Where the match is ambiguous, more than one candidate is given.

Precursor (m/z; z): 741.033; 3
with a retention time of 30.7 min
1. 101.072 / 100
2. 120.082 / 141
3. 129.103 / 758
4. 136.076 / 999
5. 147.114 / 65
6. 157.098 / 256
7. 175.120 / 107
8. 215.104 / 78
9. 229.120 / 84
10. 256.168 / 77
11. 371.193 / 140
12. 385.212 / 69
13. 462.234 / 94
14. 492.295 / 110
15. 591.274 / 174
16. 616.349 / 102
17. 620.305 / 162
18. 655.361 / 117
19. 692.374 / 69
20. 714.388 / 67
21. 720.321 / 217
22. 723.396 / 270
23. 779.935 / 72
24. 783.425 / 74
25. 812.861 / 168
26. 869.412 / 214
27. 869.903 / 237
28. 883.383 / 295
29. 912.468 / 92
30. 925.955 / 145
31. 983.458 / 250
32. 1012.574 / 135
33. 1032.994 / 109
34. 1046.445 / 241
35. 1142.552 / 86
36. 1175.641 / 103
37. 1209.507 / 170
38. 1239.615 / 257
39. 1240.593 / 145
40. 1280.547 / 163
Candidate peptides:
  GVVDILTDKAYYYEENGSGK: 99%
Molecular formula: C99H149N23O35
Matched intensity: 68%
Bonds covered: 13 of 19
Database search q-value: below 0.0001
Protein: Elongation factor G (DEACI_2069, A0A8S0VWZ4)
Location: 174-193
Taxon: Acididesulfobacillus acetoxydans
Precursor neutral mass: 2220.077 Da
Order taken from the database: G1-V2, T7-K9, N16-G19
Labelled peaks:
129.103	a2
136.076	imm(Y)
147.114	y1
157.098	b2
215.104	int VD
229.120	int DI
256.168	b3
371.193	b4
462.234	y5
591.274	y6
720.321	y7
812.861	y14++
869.412	y15++
883.383	y8
925.955	y16++
983.458	y17++
1012.574	b10
1032.994	y18++
1046.445	y9
1175.641	b11
1209.507	y10
1280.547	y11

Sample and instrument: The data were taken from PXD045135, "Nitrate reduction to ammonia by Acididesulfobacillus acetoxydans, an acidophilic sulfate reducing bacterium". The origin of the sample is Acididesulfobacillus acetoxydans. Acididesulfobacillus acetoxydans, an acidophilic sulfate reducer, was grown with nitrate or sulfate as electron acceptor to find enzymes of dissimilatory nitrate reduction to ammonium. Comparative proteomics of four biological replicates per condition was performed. The sample: strain: DSM 29876; material: cells; medium: anoxic basal medium with glycerol and yeast extract; time: mid-exponential phase; treatment: nitrate as electron acceptor (20 mM nitrate). enzyme=trypsin. Instrument: Orbitrap Exploris 480 (fragmentation by HCD).